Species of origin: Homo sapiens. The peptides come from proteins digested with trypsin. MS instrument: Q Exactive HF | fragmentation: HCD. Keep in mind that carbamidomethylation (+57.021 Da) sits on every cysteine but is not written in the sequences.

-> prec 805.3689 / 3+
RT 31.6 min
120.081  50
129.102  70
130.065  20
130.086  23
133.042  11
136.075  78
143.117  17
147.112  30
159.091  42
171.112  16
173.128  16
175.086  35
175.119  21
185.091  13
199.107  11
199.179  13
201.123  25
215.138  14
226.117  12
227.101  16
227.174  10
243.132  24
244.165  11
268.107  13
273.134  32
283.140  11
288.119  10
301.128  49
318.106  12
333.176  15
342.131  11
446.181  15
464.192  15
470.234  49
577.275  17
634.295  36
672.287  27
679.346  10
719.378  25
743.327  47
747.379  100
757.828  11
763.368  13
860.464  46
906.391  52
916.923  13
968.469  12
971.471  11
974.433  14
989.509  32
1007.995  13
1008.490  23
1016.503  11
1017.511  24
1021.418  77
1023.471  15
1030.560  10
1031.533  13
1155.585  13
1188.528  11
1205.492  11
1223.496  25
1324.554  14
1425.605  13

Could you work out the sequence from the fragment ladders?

With m/z 805.3689 and charge 3+, the precursor has a neutral mass of 2413.085 Da.

y-ion ladder, read starting at the C-terminus, from H2O plus a proton (19.018):
y1 147.112: +128.094 = K
y(n) 333.176: +186.064 = tentatively W, or A + D, or E + G, order unknown
y(n) 470.234: +137.058 = H
y(n) 672.287: +202.053 = tentatively D + S, order unknown
y(n) 743.327: +71.040 = A
y(n) 906.391: +163.064 = Y
y(n) 1021.418: +115.027 = D
y(n) 1223.496: +202.078 = tentatively A + M, or D + S, or T + T, order unknown
The last y ion falls 1190.60 short of MH+, which corresponds to a gap, not read here

b series, read from the N-terminus, starting from a proton (1.007):
b2 301.128: +300.121 = tentatively H + Y, or N + W, order unknown
b3 464.192: +163.064 = Y
b4 577.275: +113.083 = L/I
b5 634.295: +57.020 = G
b6 747.379: +113.084 = L/I
b7 860.464: +113.085 = L/I
b8 989.509: +129.045 = E

Given the precursor mass, the b ion at 989.509 and the y ion at 1223.496 break bonds that are 202.09 apart: tentatively A + M, or T + T, order unknown

Sequence with mass gaps: <300.121>YLGLLE<202.09><202.078>DYA<202.053>H<186.064>K. I and L are not distinguished.

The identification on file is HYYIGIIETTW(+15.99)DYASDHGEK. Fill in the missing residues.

The gap of 300.121 is HY, calculated 300.122.
The gap of 202.09 is TT, calculated 202.095.
The gap of 202.078 is W(+15.99), calculated 202.074.
The gap of 202.053 is SD, calculated 202.059.
The gap of 186.064 is GE, calculated 186.064.
Its calculated mass is 2413.086 Da, and the precursor gives 2413.085.

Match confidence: fairly confident
Annotation:
mz,ion
747.379,b6
136.075,imm. Y
1021.418,y9
129.102,y1-H2O
906.391,y8
470.234,y4
301.128,b2
743.327,y7
860.464,b7
159.091,imm. W
634.295,b5
989.509,b8
273.134,a2
147.112,y1
672.287,y6
1223.496,y10
243.132,internal IE
130.086,y1-NH3
143.117,internal IG-CO
577.275,b4
171.112,internal IG
446.181,b3-H2O
333.176,y3
464.192,b3
215.138,internal IE-CO
199.179,internal II-CO
318.106,internal W(+15.99)D
1205.492,y10-H2O
227.174,internal II